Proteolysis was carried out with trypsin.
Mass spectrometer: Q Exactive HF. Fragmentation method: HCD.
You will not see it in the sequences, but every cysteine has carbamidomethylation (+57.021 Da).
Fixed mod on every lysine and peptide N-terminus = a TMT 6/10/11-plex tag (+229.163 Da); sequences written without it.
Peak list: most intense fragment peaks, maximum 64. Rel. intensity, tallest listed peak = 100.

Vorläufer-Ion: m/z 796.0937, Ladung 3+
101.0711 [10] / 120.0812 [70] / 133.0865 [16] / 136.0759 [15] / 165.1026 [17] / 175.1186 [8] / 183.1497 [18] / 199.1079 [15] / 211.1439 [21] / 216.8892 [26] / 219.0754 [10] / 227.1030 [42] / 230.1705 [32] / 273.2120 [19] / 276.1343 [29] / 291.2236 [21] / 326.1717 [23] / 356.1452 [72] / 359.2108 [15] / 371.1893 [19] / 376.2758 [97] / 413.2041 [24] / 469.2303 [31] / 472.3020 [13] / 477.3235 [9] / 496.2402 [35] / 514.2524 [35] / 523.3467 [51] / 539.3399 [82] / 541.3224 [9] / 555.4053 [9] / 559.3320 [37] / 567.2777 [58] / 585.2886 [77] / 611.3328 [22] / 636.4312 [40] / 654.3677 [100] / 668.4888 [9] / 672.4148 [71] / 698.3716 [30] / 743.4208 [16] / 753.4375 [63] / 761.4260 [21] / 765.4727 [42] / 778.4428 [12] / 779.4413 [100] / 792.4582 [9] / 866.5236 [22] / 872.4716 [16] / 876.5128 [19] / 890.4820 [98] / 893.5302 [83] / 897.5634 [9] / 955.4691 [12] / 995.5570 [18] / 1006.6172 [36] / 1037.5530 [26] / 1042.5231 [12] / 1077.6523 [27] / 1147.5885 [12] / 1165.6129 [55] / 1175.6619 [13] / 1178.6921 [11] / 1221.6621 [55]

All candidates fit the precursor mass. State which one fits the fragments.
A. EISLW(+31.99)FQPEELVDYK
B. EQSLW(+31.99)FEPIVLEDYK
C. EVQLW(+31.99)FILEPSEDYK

EISLW(+31.99)FQPEELVDYK, labeled A.

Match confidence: probable
Annotation: Imm-Q 101.0711, Imm-F 120.0812, Imm-Y 136.0759, internal PE-CO 199.1079, internal PE 227.1030, intact tag 230.1705, internal FQ 276.1343, internal PEE 356.1452, b1 359.2108, y1 376.2758, internal PEEL 469.2303, b2 472.3020, y2 539.3399, b3-H2O 541.3224, b3 559.3320, y8++ 611.3328, y3 654.3677, b4 672.4148, y4 753.4375, y5 866.5236, b5-H2O 872.4716, b5 890.4820, y6 995.5570, b6 1037.5530, b7-H2O 1147.5885, b7 1165.6129, y8 1221.6621